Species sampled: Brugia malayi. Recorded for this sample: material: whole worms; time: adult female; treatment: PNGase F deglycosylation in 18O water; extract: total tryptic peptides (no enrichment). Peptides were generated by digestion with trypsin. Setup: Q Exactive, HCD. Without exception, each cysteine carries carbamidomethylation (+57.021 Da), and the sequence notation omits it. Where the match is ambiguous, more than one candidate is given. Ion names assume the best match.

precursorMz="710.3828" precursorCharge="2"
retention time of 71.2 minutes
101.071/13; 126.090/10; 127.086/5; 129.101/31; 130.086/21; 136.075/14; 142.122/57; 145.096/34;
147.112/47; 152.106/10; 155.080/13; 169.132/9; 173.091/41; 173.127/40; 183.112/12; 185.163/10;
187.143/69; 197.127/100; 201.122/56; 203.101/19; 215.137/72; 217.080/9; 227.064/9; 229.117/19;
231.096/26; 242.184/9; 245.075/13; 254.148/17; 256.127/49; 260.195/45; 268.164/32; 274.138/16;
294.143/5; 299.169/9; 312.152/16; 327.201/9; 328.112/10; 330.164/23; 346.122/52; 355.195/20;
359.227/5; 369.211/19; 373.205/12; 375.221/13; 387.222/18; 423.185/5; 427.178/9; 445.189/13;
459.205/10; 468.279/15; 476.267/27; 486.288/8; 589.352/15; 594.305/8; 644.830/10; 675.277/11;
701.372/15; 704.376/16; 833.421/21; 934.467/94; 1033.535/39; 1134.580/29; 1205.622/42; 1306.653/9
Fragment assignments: 147.112 = y1 | 260.195 = y2 | 375.221 = y3 | 476.267 = y4 | 589.352 = y5 | 704.376 = y6 | 833.421 = y7 | 934.467 = y8 | 1033.535 = y9 | 1134.580 = y10 | 1205.622 = y11 | 1306.653 = y12 | 215.137 = b2 | 387.222 = b4 | 486.288 = b5 | 129.101 = y1-H2O | 130.086 = y1-NH3 | 242.184 = y2-H2O | 594.305 = y11-H2O++ | 644.830 = y12-H2O++ | 197.127 = b2-H2O | 268.164 = b3-H2O | 369.211 = b4-H2O | 468.279 = b5-H2O | 187.143 = a2 | 359.227 = a4 | 701.372 = parent-H2O++ | 145.096 = internal TA-CO | 155.080 = internal TA-H2O | 173.091 = internal TA | 173.127 = internal TV-CO | 183.112 = internal TV-H2O | 201.122 = internal TV | 203.101 = internal TE-CO | 217.080 = internal TD | 227.064 = internal ED-H2O | 229.117 = internal DL | 231.096 = internal TE | 245.075 = internal ED | 256.127 = internal TAT-H2O | 274.138 = internal TAT | 312.152 = internal VTE-H2O | 328.112 = internal TED-H2O | 330.164 = internal VTE | 346.122 = internal TED | 373.205 = internal TATV | 445.189 = internal VTED | 459.205 = internal TEDL
Assignment: ITATVTEDLTDIK
ID confidence: 0.99
Lower-ranked matches: none found
Mass error: +0.4 ppm
Bond coverage: 12 of 12
Neutral mass: 1418.751 Da